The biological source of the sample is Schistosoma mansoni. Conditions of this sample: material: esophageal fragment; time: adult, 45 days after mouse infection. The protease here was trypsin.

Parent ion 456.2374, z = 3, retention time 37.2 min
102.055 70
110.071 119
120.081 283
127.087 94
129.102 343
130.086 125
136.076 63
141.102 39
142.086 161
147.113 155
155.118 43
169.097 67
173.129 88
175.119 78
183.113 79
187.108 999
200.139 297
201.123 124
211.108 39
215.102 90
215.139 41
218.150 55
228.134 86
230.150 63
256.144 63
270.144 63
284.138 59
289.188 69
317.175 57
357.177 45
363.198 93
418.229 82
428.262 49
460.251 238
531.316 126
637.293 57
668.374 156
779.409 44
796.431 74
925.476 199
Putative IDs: {"DVNLEQHLEAAK": "99%"}
Mods: none
Elemental formula: C58H95N17O21
Backbone bonds with an ion: 9 of 11
Protein: mitogen-activated protein kinase kinase (A0A3Q0KDI9)
Protein's organism: Schistosoma mansoni
Neutral mass: 1365.690 Da
Ions assigned: 102.055 is immonium E, 110.071 is immonium H, 129.102 is y1-H2O, 130.086 is y1-NH3, 147.113 is y1, 187.108 is a2, 200.139 is y2-H2O, 201.123 is y2-NH3, 215.102 is b2, 218.150 is y2, 228.134 is NL internal, 289.188 is y3, 357.177 is NLE internal, 418.229 is y4, 531.316 is y5, 668.374 is y6, 779.409 is y7-NH3, 796.431 is y7, 925.476 is y8